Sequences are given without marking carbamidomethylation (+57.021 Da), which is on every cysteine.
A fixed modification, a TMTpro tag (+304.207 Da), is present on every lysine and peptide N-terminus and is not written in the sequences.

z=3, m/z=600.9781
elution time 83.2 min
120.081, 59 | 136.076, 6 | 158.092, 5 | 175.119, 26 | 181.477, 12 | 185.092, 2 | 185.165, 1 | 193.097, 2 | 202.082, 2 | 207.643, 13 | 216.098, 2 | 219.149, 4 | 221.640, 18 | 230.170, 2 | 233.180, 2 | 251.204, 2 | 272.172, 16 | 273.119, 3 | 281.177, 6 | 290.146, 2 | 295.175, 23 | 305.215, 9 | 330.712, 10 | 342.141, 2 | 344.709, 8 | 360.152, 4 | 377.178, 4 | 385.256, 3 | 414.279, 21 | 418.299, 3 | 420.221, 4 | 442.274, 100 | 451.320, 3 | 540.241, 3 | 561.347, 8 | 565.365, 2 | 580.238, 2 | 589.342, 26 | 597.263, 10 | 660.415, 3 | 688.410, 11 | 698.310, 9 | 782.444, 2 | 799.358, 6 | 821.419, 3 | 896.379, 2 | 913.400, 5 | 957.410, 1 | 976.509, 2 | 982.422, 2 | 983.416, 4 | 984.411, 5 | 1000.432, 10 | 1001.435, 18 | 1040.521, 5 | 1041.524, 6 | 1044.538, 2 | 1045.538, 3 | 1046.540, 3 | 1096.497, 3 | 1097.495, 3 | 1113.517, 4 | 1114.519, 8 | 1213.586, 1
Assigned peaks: 442.274 b1; 120.081 imm F; 589.342 b2; 175.119 y1; 295.175 b2++; 414.279 a1; 221.640 b1++; 688.410 b3; 1000.432 y9; 597.263 y5; 305.215 whole tag; 698.310 y6; 561.347 a2; 344.709 b3++; 136.076 imm Y; 799.358 y7; 913.400 y8; 158.092 y1-NH3; 983.416 y9-NH3; 1113.517 y10; 360.152 y3-NH3; 377.178 y3; 660.415 a3; 540.241 y4; 1097.495 y10-NH3 isotope; 273.119 y2-NH3; 1096.497 y10-NH3; 896.379 y8-NH3; 982.422 y9-H2O; 290.146 y2; 202.082 int. SN; 216.098 int. NT; 580.238 y5-NH3
Proposed sequence: HFVISNTTGYSDR
Reliability: 0.99
Formula: C73[13C]7H122N20[15N]2O25; Monoisotopic mass: 1799.9127 Da; Error: -0.1 ppm; Taxon: Mus musculus; Neutral mass: 1799.912 Da

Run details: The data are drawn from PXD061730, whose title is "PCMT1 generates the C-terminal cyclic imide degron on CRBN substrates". Species in the dataset: Homo sapiens and Mus musculus. Sample details: run type: fraction series; material: hippocampus; tmt channels: wild type and Crbn knockout mice (4 each); fraction: 14. For digestion, trypsin was used. Instrument: Orbitrap Eclipse; fragmentation: HCD.